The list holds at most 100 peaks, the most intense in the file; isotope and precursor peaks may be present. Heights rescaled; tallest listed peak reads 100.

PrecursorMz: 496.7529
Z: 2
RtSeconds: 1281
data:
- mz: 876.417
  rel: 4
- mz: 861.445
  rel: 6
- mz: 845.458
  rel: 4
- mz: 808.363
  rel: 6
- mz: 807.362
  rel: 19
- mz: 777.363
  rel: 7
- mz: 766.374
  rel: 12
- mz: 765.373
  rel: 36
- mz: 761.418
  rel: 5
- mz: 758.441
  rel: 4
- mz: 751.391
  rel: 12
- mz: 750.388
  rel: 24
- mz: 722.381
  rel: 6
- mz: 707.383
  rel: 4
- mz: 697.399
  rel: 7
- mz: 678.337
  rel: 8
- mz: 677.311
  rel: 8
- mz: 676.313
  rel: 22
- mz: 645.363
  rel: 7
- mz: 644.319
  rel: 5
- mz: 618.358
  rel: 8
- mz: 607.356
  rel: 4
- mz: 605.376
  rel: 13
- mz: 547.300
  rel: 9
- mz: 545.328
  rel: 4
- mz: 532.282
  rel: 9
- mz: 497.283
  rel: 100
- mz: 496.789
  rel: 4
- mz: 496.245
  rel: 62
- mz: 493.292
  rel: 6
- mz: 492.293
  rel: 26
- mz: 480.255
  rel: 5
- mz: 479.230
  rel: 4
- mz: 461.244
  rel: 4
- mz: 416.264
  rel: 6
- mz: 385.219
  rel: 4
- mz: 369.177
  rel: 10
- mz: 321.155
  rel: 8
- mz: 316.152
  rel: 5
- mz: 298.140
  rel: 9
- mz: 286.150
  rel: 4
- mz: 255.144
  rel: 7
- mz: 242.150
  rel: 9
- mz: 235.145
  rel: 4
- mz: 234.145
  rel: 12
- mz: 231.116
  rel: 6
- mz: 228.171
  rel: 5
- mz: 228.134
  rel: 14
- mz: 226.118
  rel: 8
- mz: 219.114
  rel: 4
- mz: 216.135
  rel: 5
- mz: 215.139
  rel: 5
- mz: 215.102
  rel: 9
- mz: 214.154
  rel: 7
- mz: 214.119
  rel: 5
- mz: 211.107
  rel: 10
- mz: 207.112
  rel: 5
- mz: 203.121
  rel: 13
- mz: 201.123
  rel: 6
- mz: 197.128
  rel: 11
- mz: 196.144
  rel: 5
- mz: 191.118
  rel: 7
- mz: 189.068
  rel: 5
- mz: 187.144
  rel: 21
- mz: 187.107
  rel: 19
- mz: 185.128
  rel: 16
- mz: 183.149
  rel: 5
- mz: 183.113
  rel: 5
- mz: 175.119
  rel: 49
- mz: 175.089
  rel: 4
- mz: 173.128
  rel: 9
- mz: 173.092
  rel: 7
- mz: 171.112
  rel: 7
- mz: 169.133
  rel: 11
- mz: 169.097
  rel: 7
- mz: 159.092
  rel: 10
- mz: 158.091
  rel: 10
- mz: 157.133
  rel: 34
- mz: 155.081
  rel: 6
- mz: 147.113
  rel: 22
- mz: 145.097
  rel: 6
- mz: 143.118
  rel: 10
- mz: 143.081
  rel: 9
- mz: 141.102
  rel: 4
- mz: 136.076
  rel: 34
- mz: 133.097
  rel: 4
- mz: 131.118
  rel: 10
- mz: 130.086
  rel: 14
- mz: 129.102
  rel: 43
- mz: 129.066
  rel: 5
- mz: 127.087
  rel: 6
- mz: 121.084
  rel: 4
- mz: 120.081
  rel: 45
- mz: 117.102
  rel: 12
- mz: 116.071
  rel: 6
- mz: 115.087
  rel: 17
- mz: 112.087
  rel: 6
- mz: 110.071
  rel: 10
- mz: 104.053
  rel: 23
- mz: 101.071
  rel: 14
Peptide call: VQSMMVAAR (0.99)
Molecular formula: C40H73N13O12S2
Calculated monoisotopic mass: 991.4943 Da
Intensity explained: 21%
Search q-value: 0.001
Matched peaks: 175.12 y1, 765.37 y7, 104.05 immonium M, 676.31 b6, 228.13 b2, 101.07 immonium Q, 766.37 y7 isotope, 158.09 y1-NH3, 211.11 b2-NH3, 242.15 int. VAA, 298.14 b3-NH3, 547.30 y5, 678.34 y6, 677.31 b6 isotope, 112.09 immonium R-NH3, 416.26 y4

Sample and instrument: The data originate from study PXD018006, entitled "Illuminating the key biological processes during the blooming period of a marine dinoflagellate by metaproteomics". Origin (species): Prorocentrum donghaiense. Recorded for this sample: material: cells (field phytoplankton); setting: coastal sea, dinoflagellate bloom area; extract: tryptic peptides, high-pH reversed-phase fraction. Digested with trypsin. Instrument: Q Exactive HF, HCD.